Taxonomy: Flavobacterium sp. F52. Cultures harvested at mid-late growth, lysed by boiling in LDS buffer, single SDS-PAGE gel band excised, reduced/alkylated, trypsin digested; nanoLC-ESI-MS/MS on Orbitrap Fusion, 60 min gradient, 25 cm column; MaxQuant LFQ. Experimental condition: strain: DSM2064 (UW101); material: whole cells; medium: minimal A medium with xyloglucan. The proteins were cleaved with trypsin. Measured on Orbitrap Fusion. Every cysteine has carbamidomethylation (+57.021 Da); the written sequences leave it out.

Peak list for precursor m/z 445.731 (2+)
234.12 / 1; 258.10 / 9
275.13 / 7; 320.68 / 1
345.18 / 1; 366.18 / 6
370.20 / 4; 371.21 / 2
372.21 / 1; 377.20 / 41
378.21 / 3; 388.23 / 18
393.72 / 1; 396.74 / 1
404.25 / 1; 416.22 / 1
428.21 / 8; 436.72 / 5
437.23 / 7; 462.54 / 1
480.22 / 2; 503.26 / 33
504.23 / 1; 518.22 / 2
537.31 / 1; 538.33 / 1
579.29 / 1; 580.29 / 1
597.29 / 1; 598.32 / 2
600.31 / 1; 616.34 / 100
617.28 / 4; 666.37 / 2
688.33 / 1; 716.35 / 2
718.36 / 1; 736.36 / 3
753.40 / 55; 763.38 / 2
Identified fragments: y4 at 388.23, y5 at 503.26, y6 at 616.34, y7 at 753.40, y7²⁺ at 377.20, b2 at 275.13, b6 at 617.28, y7-NH3 at 736.36, b3-H2O at 370.20, p-H2O²⁺ at 436.72, int(HLD) at 366.18
Best match: HHLDGGVR
Match confidence: secure
Modified residues: none
Molecular formula: C37H59N15O11
Theoretical neutral mass: 889.4518 Da
Matched intensity: 82%
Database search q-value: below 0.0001
Observed mass: 889.447 Da